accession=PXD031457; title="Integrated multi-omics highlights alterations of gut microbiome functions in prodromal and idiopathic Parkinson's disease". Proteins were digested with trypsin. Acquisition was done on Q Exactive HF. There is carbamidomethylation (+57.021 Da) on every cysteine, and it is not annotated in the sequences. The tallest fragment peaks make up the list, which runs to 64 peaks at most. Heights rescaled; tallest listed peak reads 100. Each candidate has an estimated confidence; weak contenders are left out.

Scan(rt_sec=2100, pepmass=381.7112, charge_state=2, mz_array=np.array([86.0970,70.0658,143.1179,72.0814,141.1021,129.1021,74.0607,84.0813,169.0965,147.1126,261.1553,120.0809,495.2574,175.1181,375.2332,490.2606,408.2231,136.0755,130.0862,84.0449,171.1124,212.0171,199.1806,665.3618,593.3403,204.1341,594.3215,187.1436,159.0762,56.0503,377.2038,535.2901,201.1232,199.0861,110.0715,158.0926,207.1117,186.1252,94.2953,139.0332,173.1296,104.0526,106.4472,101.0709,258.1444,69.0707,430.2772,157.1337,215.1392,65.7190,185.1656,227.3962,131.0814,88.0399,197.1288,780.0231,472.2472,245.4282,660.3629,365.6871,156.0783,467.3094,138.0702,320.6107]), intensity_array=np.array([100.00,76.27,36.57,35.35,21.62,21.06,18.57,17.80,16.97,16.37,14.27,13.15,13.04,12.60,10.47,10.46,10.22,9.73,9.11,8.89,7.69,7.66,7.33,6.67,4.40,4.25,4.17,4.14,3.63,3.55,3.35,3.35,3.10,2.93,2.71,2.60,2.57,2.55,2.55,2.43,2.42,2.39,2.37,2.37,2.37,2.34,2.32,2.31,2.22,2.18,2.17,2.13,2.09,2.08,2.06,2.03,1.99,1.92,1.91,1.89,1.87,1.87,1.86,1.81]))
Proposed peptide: PAVSFGGK (80%) / PAVAYGGK (15%)
The evidence is split between these peptides.
Neutral mass: 761.408 Da
Assigned peaks (best match):
immonium P 70.0658
immonium V 72.0814
immonium K-NH3 84.0813
immonium F 120.0809
y1-H2O 129.1021
y1-NH3 130.0862
a2 141.1021
y1 147.1126
b2 169.0965
y2-H2O 186.1252
y2 204.1341
int AVS 258.1444
y3 261.1553
y4 408.2231
y5 495.2574
y6 594.3215
y7 665.3618